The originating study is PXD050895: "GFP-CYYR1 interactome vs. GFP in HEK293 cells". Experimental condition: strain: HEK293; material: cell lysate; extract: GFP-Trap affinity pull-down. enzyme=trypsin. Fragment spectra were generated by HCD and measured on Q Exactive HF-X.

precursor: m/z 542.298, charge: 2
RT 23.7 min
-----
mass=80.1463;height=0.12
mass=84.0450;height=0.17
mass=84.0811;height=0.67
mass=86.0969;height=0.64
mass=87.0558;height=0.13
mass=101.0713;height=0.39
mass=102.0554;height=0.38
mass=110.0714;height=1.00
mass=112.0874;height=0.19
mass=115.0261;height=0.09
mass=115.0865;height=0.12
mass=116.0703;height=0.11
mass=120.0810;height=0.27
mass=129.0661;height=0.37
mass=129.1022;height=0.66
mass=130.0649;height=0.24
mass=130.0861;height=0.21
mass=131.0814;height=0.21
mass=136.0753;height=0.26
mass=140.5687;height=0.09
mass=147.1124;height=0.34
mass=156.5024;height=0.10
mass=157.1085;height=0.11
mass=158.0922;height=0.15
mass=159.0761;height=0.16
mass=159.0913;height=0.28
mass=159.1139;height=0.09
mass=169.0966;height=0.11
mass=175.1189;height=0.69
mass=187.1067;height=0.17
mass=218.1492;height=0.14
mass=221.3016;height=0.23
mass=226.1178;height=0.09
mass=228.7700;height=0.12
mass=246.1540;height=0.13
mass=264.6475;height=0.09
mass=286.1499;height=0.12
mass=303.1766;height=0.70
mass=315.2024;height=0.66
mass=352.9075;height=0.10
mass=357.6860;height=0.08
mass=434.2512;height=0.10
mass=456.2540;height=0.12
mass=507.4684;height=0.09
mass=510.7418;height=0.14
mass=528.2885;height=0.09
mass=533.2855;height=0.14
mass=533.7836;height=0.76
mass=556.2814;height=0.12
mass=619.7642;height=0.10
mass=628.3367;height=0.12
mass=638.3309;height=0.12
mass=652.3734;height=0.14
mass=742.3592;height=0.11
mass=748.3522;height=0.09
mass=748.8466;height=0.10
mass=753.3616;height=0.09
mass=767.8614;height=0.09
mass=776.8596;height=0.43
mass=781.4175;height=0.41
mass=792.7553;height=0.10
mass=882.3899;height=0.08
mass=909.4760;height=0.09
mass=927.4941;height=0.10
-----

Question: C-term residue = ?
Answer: R (arginine).

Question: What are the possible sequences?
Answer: REGLPVEQR
Reliability: confident
Competing matches: -

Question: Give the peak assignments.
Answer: imm. E-H2O at 84.0450; imm. L/I at 86.0969; imm. Q at 101.0713; imm. E at 102.0554; imm. R-NH3 at 112.0874; y1-H2O at 157.1085; y1-NH3 at 158.0922; y1 at 175.1189; b2 at 286.1499; y2 at 303.1766; b4 at 456.2540; parent-H2O++ at 533.2855; parent-NH3++ at 533.7836; y5 at 628.3367; b6 at 652.3734; b7 at 781.4175; b8 at 909.4760; y8 at 927.4941